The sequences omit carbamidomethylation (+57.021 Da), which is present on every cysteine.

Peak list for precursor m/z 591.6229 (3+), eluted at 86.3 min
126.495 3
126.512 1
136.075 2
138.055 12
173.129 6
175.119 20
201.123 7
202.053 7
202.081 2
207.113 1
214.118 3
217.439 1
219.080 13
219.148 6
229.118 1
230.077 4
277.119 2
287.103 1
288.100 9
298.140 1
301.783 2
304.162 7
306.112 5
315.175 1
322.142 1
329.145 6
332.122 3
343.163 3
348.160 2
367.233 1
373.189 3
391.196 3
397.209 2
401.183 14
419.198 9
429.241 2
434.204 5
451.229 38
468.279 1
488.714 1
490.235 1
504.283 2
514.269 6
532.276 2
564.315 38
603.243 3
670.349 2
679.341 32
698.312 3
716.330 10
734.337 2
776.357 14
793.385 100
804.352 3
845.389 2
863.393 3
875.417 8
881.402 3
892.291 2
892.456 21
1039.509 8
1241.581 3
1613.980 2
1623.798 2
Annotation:
175.119  y1 +R
304.162  y2 +E
451.229  y3 +F
564.315  y4 +I
679.341  y5 +D
793.385  y6 +N
892.456  y7 +V
1039.509  y8 +F
1241.581  y10 +N(deam)S
219.080  b2 +AM(ox)
306.112  b3 +S
419.198  b4 +I
532.276  b5 +L
734.337  b7 +N(deam)S
881.402  b8 +F
434.204  y3-NH3
776.357  y6-NH3
875.417  y7-NH3
288.100  b3-H2O
401.183  b4-H2O
468.279  b5-CH4SO
514.269  b5-H2O
716.330  b7-H2O
863.393  b8-H2O
504.283  a5
173.129  int SI-CO
201.123  int SI
202.081  int ND-CO
214.118  int VN
229.118  int LN(deam)
230.077  int ND
277.119  int FE
329.145  int VND
343.163  int NDI
348.160  int M(ox)SI
Proposed peptide: AM(ox)SILN(deam)SFVNDIFER
ID confidence: 0.95
Monoisotopic mass: 1771.8451 Da
Error: +1.0 ppm
Share of listed intensity explained: 84%
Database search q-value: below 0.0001
Order taken from the database: A1-M2, N6-S7

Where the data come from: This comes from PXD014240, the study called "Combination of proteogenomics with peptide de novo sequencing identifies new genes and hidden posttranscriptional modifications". Taxonomy: Sordaria macrospora. Sample conditions: strain: R19027 (wild type); genotype: wild type; genome: PRJNA391581; material: mycelium; time: 7 days; medium: BMM liquid medium; method: trypsin digestion, pH 8. Protease for the digest: trypsin.